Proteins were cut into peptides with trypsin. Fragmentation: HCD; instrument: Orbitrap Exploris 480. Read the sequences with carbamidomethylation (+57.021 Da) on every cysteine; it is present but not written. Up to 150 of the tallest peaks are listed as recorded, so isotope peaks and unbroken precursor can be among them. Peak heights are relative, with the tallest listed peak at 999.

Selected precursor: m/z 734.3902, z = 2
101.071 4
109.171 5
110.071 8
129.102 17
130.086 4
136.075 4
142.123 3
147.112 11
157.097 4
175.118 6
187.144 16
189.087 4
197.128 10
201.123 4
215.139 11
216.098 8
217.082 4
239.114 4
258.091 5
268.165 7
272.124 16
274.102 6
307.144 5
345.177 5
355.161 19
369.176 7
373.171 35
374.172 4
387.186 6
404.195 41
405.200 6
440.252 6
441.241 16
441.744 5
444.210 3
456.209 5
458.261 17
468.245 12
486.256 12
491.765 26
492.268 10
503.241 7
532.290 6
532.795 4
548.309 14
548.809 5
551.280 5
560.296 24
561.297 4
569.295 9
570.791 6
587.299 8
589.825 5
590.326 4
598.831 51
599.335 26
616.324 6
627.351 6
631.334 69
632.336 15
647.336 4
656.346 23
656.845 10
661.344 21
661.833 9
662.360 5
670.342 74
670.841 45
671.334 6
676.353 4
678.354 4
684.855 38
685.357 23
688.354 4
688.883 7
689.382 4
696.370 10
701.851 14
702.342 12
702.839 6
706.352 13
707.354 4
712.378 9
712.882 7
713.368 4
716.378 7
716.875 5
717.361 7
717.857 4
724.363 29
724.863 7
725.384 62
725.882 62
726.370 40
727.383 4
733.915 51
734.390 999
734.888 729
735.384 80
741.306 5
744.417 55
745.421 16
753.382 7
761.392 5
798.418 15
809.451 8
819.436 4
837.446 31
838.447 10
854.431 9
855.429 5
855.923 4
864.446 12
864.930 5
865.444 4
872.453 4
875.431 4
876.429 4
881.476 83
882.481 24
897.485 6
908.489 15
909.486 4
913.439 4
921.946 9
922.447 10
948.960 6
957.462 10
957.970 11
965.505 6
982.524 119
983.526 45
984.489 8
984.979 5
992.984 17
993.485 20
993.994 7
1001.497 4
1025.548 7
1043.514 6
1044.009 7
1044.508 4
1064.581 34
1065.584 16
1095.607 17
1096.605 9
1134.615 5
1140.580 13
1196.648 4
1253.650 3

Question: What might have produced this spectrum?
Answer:
1. VGDTITHIARPCK (firm, 99%)

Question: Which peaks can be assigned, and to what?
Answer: 110.071 -> imm. H, 129.102 -> a2, 130.086 -> y1-NH3, 147.112 -> y1, 157.097 -> b2, 187.144 -> int(TI-CO), 189.087 -> int(DT-CO), 197.128 -> int(TI-H2O), 215.139 -> int(TI), 217.082 -> int(DT), 239.114 -> int(TH), 258.091 -> int(PC), 272.124 -> b3, 274.102 -> int(GDT), 307.144 -> y2, 345.177 -> a4, 355.161 -> b4-H2O, 373.171 -> b4, 374.172 -> b4 M+1, 387.186 -> int(GDTI), 404.195 -> y3, 405.200 -> y3 M+1, 441.241 -> y7^2, 441.744 -> y7^2 M+1, 458.261 -> a5, 468.245 -> b5-H2O, 486.256 -> b5, 491.765 -> y8^2, 492.268 -> y8^2 M+1, 548.309 -> y9^2, 548.809 -> y9^2 M+1, 560.296 -> y4, 561.297 -> y4 M+1, 569.295 -> b6-H2O, 587.299 -> b6, 589.825 -> y10-H2O^2, 590.326 -> y10-H2O^2 M+1, 598.831 -> y10^2, 599.335 -> y10^2 M+1, 631.334 -> y5, 632.336 -> y5 M+1, 647.336 -> y11-H2O^2, 656.346 -> y11^2, 656.845 -> y11^2 M+1, 684.855 -> y12^2, 685.357 -> y12^2 M+1, 696.370 -> a7, 706.352 -> b7-H2O, 707.354 -> b7-H2O M+1, 724.363 -> b7, 725.384 -> parent-H2O^2, 725.882 -> parent-NH3^2, 734.390 -> parent^2, 734.888 -> parent^2 M+1, 735.384 -> parent^2 M+2, 744.417 -> y6, 745.421 -> y6 M+1, 809.451 -> a8, 819.436 -> b8-H2O, 837.446 -> b8, 838.447 -> b8 M+1, 864.446 -> y7-NH3, 865.444 -> y7-NH3 M+1, 881.476 -> y7, 882.481 -> y7 M+1, 908.489 -> b9, 909.486 -> b9 M+1, 965.505 -> y8-NH3, 982.524 -> y8, 983.526 -> y8 M+1, 1064.581 -> b10, 1065.584 -> b10 M+1, 1095.607 -> y9, 1096.605 -> y9 M+1, 1196.648 -> y10

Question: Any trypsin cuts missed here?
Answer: The peptide contains none.

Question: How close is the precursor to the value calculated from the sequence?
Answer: The theoretical m/z is 734.3905, which gives an error of -0.4 ppm.

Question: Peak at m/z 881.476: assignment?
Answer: Peak at m/z 881.476, assigned y7: the last 7 residues (HIARPCK), charge 1+.

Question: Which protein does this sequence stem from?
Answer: Elongation factor 4 (lepA, A0AAQ0LQW8, Bacteroides intestinalis), residues 268 to 280.